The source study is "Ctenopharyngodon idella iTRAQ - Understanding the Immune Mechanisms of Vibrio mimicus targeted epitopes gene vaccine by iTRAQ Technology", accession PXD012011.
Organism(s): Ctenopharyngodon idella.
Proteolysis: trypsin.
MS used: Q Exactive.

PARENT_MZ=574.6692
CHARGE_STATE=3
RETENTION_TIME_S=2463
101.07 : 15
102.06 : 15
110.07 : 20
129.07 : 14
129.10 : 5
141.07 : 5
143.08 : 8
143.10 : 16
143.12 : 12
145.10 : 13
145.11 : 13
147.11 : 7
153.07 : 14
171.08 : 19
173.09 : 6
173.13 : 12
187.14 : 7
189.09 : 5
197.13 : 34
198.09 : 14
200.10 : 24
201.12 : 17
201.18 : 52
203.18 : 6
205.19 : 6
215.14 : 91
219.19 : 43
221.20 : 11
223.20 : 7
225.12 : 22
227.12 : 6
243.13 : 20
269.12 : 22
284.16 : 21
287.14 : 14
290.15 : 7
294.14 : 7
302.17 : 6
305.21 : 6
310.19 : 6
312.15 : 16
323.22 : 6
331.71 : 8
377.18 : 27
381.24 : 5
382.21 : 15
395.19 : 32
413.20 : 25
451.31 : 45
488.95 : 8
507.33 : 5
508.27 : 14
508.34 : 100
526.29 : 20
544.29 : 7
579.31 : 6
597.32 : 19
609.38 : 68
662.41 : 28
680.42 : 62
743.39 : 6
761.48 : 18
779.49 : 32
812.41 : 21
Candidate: ELSTIAQSIVATGK[+304.2054]
Est. probability: 99%
Other possibilities: none in contention
Chemical formula: C68[13C]7H132N19[15N]O25
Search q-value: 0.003
Protein match: Fructose-bisphosphate aldolase (A0A161BXA8)
Location: 15-28
Organism: Ctenopharyngodon idella
Observed mass: 1720.986 Da
Assigned peaks: 508.34 is y2+ | 215.14 is a2+ | 609.38 is y3+ | 680.42 is y4+ | 451.31 is y1+ | 779.49 is y5+ | 662.41 is y4-H2O+ | 413.20 is b4-H2O+ | 200.10 is internal AQ | 225.12 is b2-H2O+ | 269.12 is internal AQS-H2O | 812.41 is b8-H2O+ | 243.13 is b2+ | 526.29 is b5-H2O+ | 171.08 is internal ST-H2O | 597.32 is b6-H2O+ | 761.48 is y5-H2O+ | 201.12 is internal LS | 312.15 is b3-H2O+ | 102.06 is a1+ | 101.07 is Imm-Q | 287.14 is internal AQS | 145.10 is internal AT-CO | 173.13 is internal LS-CO | 331.71 is y4-H2O++ | 544.29 is b5+ | 302.17 is a3+ | 305.21 is tag ion | 743.39 is b7+ | 173.09 is internal AT | 381.24 is y5-H2O++ | 189.09 is internal ST